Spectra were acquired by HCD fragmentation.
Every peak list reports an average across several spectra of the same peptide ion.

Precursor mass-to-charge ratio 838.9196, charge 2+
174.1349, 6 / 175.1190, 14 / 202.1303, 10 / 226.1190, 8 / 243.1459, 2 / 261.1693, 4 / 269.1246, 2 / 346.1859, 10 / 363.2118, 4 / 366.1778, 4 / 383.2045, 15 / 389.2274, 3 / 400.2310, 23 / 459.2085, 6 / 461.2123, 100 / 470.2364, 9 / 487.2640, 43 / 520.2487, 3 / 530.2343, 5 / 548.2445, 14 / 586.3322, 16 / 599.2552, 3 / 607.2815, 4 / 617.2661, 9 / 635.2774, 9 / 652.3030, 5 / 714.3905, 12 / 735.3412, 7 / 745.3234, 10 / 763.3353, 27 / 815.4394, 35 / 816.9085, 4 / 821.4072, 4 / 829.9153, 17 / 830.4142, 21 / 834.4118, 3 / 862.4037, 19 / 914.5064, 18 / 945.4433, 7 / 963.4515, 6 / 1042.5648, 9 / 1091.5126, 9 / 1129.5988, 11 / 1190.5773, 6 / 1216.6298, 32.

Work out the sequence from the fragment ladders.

Precursor m/z 838.9196 at 2+ works out to 1675.825 Da neutral mass.

y-ion ladder, read starting at the C-terminus, from H2O plus a proton (19.018):
y1 175.1190: +156.1012 = R
y3 400.2310: +225.1120 = a gap, perhaps P + Q
y4 487.2640: +87.0330 = S
y5 586.3322: +99.0682 = V
y6 714.3905: +128.0583 = Q
y7 815.4394: +101.0489 = T
y8 914.5064: +99.0670 = V
y9 1042.5648: +128.0584 = Q
y10 1129.5988: +87.0340 = S
y11 1216.6298: +87.0310 = S
End of the y ladder to MH+: 460.20 = unidentified residues

b series (read from the N-terminus; start 1.007, a proton):
b1 202.1303: +201.1230 = G with the terminal +144.10
b3 346.1859: +144.0556 = a gap, perhaps G + S
b4 461.2123: +115.0264 = D
b5 548.2445: +87.0322 = S
b6 635.2774: +87.0329 = S
b7 763.3353: +128.0579 = Q
b8 862.4037: +99.0684 = V
b9 963.4515: +101.0478 = T
b10 1091.5126: +128.0611 = Q
b11 1190.5773: +99.0647 = V

Result: (+144.10)-G<gap 144.0556>DSSQVTQVS<gap 225.1120>R, incomplete where a mass is shown.

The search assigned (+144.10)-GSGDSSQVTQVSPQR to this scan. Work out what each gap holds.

SG accounts for the 144.0556 gap (calc. 144.053).
PQ accounts for the 225.1120 gap (calc. 225.111).
The peptide's calculated mass is 1675.825 Da.

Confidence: very high
Ion assignments:
a1	174.1349
y1	175.1190
b1	202.1303
int. PQ	226.1190
a2	261.1693
b3	346.1859
y3-17	383.2045
y3	400.2310
b4	461.2123
y4-17	470.2364
y4	487.2640
a5	520.2487
b5-18	530.2343
b5	548.2445
y5	586.3322
a6	607.2815
b6-18	617.2661
b6	635.2774
y6	714.3905
a7	735.3412
b7-18	745.3234
b7	763.3353
y7	815.4394
parent-18^2+	829.9153
parent-17^2+	830.4142
a8	834.4118
b8	862.4037
y8	914.5064
b9-18	945.4433
b9	963.4515
y9	1042.5648
b10	1091.5126
y10	1129.5988
b11	1190.5773
y11	1216.6298